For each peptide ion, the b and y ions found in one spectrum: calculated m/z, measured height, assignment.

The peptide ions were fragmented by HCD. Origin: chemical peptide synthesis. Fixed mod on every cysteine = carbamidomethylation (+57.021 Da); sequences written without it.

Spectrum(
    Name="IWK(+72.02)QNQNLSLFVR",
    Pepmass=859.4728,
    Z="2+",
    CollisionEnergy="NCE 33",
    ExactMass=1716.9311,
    ms2=[(175.119, 53, "y1"), (274.187, 17, "y2"), (300.171, 13, "b2"), (421.256, 24, "y3"), (500.287, 20, "b3"), (534.340, 14, "y4"), (621.372, 33, "y5"), (734.456, 18, "y6"), (848.499, 36, "y7"), (976.557, 22, "y8"), (1090.600, 67, "y9"), (1218.659, 100, "y10"), (1418.775, 65, "y11")]
)

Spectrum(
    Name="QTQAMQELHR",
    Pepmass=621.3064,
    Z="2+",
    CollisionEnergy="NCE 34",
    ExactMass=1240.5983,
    ms2=[(175.119, 100, "y1"), (230.114, 15, "b2"), (312.178, 32, "y2"), (425.262, 27, "y3"), (554.305, 27, "y4"), (682.363, 52, "y5"), (813.404, 49, "y6"), (884.441, 96, "y7"), (1012.499, 58, "y8"), (1113.547, 11, "y9")]
)

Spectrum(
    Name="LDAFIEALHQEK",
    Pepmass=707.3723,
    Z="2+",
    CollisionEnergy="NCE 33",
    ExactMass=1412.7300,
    ms2=[(147.113, 14, "y1"), (229.118, 86, "b2"), (276.155, 5, "y2"), (300.155, 90, "b3"), (404.214, 17, "y3"), (427.722, 2, "y7++"), (447.224, 26, "b4"), (484.264, 11, "y8++"), (541.273, 51, "y4"), (557.798, 9, "y9++"), (560.308, 3, "b5"), (593.317, 10, "y10++"), (650.830, 5, "y11++"), (654.357, 24, "y5"), (689.350, 2, "b6"), (725.394, 50, "y6"), (760.388, 3, "b7"), (854.437, 100, "y7"), (873.472, 1, "b8"), (967.521, 83, "y8"), (1010.531, 2, "b9"), (1114.589, 29, "y9"), (1138.589, 2, "b10"), (1185.626, 19, "y10"), (1267.632, 2, "b11"), (1300.653, 11, "y11")]
)

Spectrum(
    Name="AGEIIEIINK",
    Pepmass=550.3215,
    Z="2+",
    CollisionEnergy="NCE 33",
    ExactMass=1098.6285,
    ms2=[(129.066, 46, "b2"), (147.113, 100, "y1"), (258.108, 95, "b3"), (261.156, 55, "y2"), (365.229, 5, "y6++"), (371.193, 29, "b4"), (374.240, 30, "y3"), (484.277, 7, "b5"), (487.324, 22, "y4"), (613.319, 16, "b6"), (616.366, 37, "y5"), (729.451, 55, "y6"), (842.535, 18, "y7"), (971.577, 5, "y8"), (1028.599, 7, "y9")]
)

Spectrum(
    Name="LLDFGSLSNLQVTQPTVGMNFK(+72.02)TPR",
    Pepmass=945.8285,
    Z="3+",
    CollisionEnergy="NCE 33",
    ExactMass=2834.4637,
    ms2=[(175.119, 38, "y1"), (227.175, 9, "b2"), (272.172, 57, "y2"), (342.202, 8, "b3"), (373.219, 8, "y3"), (573.336, 6, "y4"), (633.324, 5, "b6"), (660.342, 7, "y11++"), (720.404, 11, "y5"), (746.408, 5, "b7"), (833.440, 10, "b8"), (834.447, 14, "y6"), (947.483, 7, "b9"), (965.487, 13, "y7"), (1022.509, 100, "y8"), (1060.567, 8, "b10"), (1121.577, 54, "y9"), (1188.626, 5, "b11"), (1222.625, 11, "y10"), (1319.678, 61, "y11"), (1447.736, 4, "y12"), (1548.784, 5, "y13")]
)

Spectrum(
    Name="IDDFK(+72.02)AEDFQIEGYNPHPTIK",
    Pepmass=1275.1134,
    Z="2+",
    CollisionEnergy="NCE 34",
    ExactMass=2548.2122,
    ms2=[(147.113, 19, "y1"), (229.118, 16, "b2"), (260.197, 11, "y2"), (344.145, 70, "b3"), (458.297, 100, "y4"), (491.214, 14, "b4"), (692.409, 52, "y6"), (762.367, 39, "b6"), (806.452, 19, "y7"), (1026.537, 36, "y9"), (1155.579, 28, "y10"), (1658.817, 13, "y14")]
)

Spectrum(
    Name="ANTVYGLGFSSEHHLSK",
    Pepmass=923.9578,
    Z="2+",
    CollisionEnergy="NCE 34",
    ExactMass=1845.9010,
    ms2=[(147.113, 95, "y1"), (186.087, 23, "b2"), (234.145, 60, "y2"), (287.135, 22, "b3"), (347.229, 25, "y3"), (386.203, 24, "b4"), (606.288, 14, "b6"), (621.347, 17, "y5"), (776.394, 100, "b8"), (923.462, 17, "b9")]
)

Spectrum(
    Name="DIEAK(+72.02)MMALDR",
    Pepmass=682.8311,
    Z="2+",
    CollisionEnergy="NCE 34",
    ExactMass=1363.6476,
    ms2=[(175.119, 44, "y1"), (229.118, 46, "b2"), (290.146, 11, "y2"), (358.161, 23, "b3"), (403.230, 14, "y3"), (429.198, 9, "b4"), (468.736, 5, "y7++"), (474.267, 32, "y4"), (605.308, 53, "y5"), (629.314, 4, "b5"), (736.348, 100, "y6"), (760.355, 2, "b6"), (936.464, 54, "y7"), (1007.501, 75, "y8"), (1136.544, 59, "y9")]
)

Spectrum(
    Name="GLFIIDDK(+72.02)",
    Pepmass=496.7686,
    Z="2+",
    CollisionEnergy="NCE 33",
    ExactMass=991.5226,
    ms2=[(171.113, 48, "b2"), (318.181, 33, "b3"), (334.161, 100, "y2"), (449.188, 68, "y3"), (562.272, 81, "y4"), (675.356, 64, "y5"), (822.424, 40, "y6")]
)

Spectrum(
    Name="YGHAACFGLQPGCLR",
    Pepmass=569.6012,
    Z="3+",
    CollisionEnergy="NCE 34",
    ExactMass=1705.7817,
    ms2=[(175.119, 17, "y1"), (288.203, 6, "y2"), (301.658, 16, "y5++"), (330.632, 1, "b6++"), (358.151, 5, "b3"), (422.229, 20, "y7++"), (429.188, 4, "b4"), (432.677, 3, "b8++"), (448.234, 2, "y3"), (500.225, 6, "b5"), (505.255, 15, "y4"), (602.308, 100, "y5"), (660.256, 7, "b6"), (730.366, 12, "y6"), (807.324, 3, "b7"), (843.451, 8, "y7"), (864.346, 30, "b8"), (900.472, 2, "y8"), (977.430, 8, "b9"), (1105.488, 1, "b10")]
)

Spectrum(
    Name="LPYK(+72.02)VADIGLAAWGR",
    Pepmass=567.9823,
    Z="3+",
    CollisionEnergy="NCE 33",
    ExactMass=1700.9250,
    ms2=[(175.119, 19, "y1"), (211.144, 70, "b2"), (232.140, 10, "y2"), (245.132, 2, "y4++"), (337.193, 2, "y6++"), (337.200, 2, "b5++"), (372.718, 1, "b6++"), (374.207, 2, "b3"), (418.220, 44, "y3"), (430.232, 3, "b7++"), (489.257, 71, "y4"), (515.277, 3, "y10++"), (515.284, 3, "b9++"), (560.294, 100, "y5"), (574.324, 15, "b4"), (673.378, 27, "y6"), (673.392, 27, "b5"), (730.399, 33, "y7"), (744.429, 8, "b6"), (843.484, 2, "y8"), (859.456, 55, "b7"), (958.510, 2, "y9"), (972.540, 3, "b8"), (1029.548, 31, "y10"), (1029.562, 31, "b9"), (1142.646, 2, "b10")]
)